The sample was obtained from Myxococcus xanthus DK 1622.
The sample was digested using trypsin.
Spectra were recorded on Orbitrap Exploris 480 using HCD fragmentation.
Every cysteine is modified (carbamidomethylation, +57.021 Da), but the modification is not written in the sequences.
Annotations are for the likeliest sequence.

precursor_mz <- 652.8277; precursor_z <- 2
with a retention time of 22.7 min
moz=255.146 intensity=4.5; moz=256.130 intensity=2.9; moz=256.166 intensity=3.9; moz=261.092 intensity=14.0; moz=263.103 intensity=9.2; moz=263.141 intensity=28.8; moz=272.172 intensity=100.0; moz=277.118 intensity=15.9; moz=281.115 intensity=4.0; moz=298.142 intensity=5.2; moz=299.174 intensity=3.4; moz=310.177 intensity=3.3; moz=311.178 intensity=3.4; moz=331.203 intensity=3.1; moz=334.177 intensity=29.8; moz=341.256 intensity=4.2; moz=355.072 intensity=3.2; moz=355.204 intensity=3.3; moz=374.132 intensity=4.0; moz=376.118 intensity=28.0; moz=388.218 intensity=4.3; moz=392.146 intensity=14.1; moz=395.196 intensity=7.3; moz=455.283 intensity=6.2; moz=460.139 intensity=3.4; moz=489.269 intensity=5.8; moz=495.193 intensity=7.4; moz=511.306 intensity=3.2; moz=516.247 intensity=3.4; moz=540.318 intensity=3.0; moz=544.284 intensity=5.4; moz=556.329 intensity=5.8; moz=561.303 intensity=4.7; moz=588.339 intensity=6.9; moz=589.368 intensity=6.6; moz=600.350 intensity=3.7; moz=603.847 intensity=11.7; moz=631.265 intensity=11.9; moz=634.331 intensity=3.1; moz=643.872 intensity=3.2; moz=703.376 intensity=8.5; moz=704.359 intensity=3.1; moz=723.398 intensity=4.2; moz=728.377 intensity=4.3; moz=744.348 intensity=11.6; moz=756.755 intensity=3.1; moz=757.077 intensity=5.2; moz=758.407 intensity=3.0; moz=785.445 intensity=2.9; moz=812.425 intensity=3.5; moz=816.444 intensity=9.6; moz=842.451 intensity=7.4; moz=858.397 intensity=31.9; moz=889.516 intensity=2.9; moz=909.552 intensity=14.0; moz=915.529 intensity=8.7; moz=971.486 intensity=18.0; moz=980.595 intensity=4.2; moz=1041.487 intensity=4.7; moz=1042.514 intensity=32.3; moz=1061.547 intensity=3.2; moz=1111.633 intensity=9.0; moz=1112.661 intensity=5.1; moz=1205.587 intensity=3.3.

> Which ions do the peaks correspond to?
272.172: y2 | 516.247: y4 | 631.265: y5 | 744.348: y6 | 858.397: y7 | 971.486: y8 | 1042.514: y9 | 1205.587: y10 | 263.141: b2 | 334.177: b3 | 561.303: b5 | 255.146: y2-NH3 | 544.284: b5-NH3 | 299.174: internal ALN

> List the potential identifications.
VYALNIDEDPR
Certainty: 0.99
Not ruled out: none

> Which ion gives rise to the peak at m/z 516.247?
That peak, m/z 516.247, is y4: the last 4 residues (EDPR), charge 1+.